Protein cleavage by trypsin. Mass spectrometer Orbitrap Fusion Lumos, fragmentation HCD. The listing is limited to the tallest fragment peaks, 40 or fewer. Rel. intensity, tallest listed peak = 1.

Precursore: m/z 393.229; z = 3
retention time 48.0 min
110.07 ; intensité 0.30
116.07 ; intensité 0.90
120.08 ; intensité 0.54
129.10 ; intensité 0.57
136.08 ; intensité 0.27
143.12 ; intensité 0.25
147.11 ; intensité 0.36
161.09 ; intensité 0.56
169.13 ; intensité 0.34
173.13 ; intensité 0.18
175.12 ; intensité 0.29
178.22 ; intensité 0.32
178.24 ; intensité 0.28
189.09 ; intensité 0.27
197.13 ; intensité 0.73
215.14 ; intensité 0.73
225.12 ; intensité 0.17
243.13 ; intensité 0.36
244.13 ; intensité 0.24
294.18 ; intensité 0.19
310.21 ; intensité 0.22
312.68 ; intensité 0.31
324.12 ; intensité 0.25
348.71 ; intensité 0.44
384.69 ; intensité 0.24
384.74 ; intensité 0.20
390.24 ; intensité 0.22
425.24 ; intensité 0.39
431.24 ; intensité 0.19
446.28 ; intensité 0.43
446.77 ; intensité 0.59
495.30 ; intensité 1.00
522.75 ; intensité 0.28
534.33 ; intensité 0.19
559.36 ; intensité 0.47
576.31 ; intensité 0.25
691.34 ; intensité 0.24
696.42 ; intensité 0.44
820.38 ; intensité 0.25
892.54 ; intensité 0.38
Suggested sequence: TSPPVHLSIAR
Certainty: 99%
Modified residues: none
Formula: C52H88N16O15
Share of listed intensity explained: 37%
Cleavages seen: 6 of 10
Residues the ladder does not order: T1-S2, P4-V5, S8-A10
Peaks accounted for: 175.12 is y1+ | 446.28 is y4+ | 559.36 is y5+ | 696.42 is y6+ | 348.71 is y6++ | 892.54 is y8+ | 446.77 is y8++ | 495.30 is y9++ | 189.09 is b2+ | 161.09 is a2+ | 294.18 is internal-PPV | 431.24 is internal-PPVH | 110.07 is immonium H